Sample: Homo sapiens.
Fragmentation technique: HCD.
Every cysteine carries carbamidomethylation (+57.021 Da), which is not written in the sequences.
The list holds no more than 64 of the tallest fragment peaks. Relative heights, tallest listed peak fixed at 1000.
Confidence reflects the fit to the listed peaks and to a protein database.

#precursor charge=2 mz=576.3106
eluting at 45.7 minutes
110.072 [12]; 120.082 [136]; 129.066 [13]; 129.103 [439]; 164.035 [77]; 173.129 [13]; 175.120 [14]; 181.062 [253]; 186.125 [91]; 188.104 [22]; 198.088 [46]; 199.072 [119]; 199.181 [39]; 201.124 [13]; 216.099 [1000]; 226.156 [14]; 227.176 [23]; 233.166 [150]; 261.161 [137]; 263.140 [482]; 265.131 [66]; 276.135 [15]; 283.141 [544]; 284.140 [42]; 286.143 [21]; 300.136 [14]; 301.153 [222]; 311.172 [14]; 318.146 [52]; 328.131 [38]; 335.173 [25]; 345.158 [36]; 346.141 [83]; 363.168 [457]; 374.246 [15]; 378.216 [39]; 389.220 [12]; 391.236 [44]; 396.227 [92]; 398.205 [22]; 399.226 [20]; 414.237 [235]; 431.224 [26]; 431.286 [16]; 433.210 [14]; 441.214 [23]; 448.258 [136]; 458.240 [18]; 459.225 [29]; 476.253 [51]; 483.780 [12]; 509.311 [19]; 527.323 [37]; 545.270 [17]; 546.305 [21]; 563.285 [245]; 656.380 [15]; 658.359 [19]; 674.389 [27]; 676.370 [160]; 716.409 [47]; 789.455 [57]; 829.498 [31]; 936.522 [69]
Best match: SQFLIN[Deamidated]GKPF
Conf.: secure
Mods: deamidation on N6 | Chemical formula: C55H82N12O15 | Error: +3.8 ppm | Intensity explained: 67% | Protein match: Beta-glucuronidase (GUSB, P08236) | Taxon: Homo sapiens | Order not fixed by the main ion series: S1-Q2, P9-F10
Marked peaks:
110.072 [12] "?"; 120.082 [136] "immonium F"; 129.066 [13] "?"; 129.103 [439] "?"; 164.035 [77] "?"; 173.129 [13] "?"; 175.120 [14] "?"; 181.062 [253] "?"; 186.125 [91] "GK internal"; 188.104 [22] "a2"; 198.088 [46] "b2-H2O"; 199.072 [119] "b2-NH3"; 199.181 [39] "LI-CO internal"; 201.124 [13] "?"; 216.099 [1000] "b2"; 226.156 [14] "KP internal"; 227.176 [23] "LI internal"; 233.166 [150] "FL-CO internal"; 261.161 [137] "FL internal"; 263.140 [482] "y2"; 265.131 [66] "?"; 276.135 [15] "QF internal"; 283.141 [544] "?"; 284.140 [42] "?"; 286.143 [21] "IN[Deamidated]G internal"; 300.136 [14] "?"; 301.153 [222] "N[Deamidated]GK internal"; 311.172 [14] "?"; 318.146 [52] "?"; 328.131 [38] "?"; 335.173 [25] "a3"; 345.158 [36] "b3-H2O"; 346.141 [83] "b3-NH3"; 363.168 [457] "b3"; 374.246 [15] "FLI internal"; 378.216 [39] "?"; 389.220 [12] "QFL internal"; 391.236 [44] "y3"; 396.227 [92] "?"; 398.205 [22] "N[Deamidated]GKP internal"; 399.226 [20] "LIN[Deamidated]G internal"; 414.237 [235] "IN[Deamidated]GK internal"; 431.224 [26] "?"; 431.286 [16] "?"; 433.210 [14] "?"; 441.214 [23] "?"; 448.258 [136] "y4"; 458.240 [18] "b4-H2O"; 459.225 [29] "b4-NH3"; 476.253 [51] "b4"; 483.780 [12] "?"; 509.311 [19] "?"; 527.323 [37] "?"; 545.270 [17] "?"; 546.305 [21] "?"; 563.285 [245] "y5"; 656.380 [15] "?"; 658.359 [19] "?"; 674.389 [27] "?"; 676.370 [160] "y6"; 716.409 [47] "?"; 789.455 [57] "y7"; 829.498 [31] "?"; 936.522 [69] "y8"